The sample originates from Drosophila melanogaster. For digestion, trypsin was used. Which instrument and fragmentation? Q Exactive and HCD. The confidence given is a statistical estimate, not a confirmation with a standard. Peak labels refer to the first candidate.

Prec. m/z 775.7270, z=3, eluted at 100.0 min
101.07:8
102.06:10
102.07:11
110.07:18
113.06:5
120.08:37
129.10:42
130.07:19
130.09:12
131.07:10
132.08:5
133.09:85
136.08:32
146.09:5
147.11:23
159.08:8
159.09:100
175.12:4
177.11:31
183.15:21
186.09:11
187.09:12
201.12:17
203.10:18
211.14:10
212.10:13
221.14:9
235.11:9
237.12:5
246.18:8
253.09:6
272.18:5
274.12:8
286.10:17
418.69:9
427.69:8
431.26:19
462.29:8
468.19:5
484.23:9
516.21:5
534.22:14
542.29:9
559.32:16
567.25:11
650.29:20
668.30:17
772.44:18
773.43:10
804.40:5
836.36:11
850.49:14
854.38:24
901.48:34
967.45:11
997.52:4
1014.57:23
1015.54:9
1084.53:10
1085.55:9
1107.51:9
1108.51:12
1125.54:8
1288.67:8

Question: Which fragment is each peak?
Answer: 147.11: y1 +K, 246.18: y2 +V, 431.26: y4 +GQ, 559.32: y5 +Q, 772.44: y7 +NV, 901.48: y8 +E, 1014.57: y9 +I, 253.09: b2 +HD, 468.19: b4 +NT, 567.25: b5 +V, 668.30: b6 +T, 854.38: b7 +W, 427.69: b7²⁺, 967.45: b8 +L, 484.23: b8²⁺, 1125.54: b10 +AS, 129.10: y1-H2O, 130.09: y1-NH3, 542.29: y5-NH3, 997.52: y9-NH3, 1085.55: y19-H2O²⁺, 650.29: b6-H2O, 836.36: b7-H2O, 418.69: b7-H2O²⁺, 1107.51: b10-H2O, 1108.51: b10-NH3, 159.08: int. AS, 186.09: int. QG, 201.12: int. TV, 274.12: int. SW, 101.07: imm(Q), 102.06: imm(E), 110.07: imm(H), 159.09: imm(W)

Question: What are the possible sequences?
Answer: HDNTVTWLASWIENVQGQVK
Est. probability: 99%
Other candidates: none close